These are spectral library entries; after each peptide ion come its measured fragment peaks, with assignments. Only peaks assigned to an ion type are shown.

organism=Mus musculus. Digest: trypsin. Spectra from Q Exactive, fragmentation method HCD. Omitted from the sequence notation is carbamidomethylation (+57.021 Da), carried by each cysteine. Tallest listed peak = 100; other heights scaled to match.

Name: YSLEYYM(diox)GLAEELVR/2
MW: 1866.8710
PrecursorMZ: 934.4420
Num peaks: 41
136.08 39 imm. Y
173.13 12 SL-CO internal
175.12 17 y1
183.11 3 SL-H2O internal
185.13 3 LA internal
185.16 4 LV-CO internal
201.12 12 SL internal
213.16 7 LV internal
215.14 8 LE-CO internal
223.11 9 a2
233.09 17 b2-H2O
242.15 3 GLA internal
243.13 23 LE internal
251.10 18 b2
265.12 6 EY-CO internal
274.19 8 y2
293.11 6 EY internal
299.14 9 YY-CO internal
327.10 6 YM(diox) internal
327.13 7 YY internal
330.17 15 SLE internal
346.17 34 b3-H2O
364.19 3 b3
387.27 10 y3
406.20 3 LEY internal
465.23 9 a4
475.22 7 b4-H2O
490.16 4 YYM(diox) internal
493.23 16 b4
516.31 17 y4
645.36 13 y5
716.39 40 y6
829.48 11 y7
886.49 52 y8
1049.52 63 y9
1212.59 100 y10
1375.65 90 y11
1504.69 41 y12
1617.78 3 y13
1618.78 4 y13 M+1
1704.81 4 y14
Confidence in the match: 0.90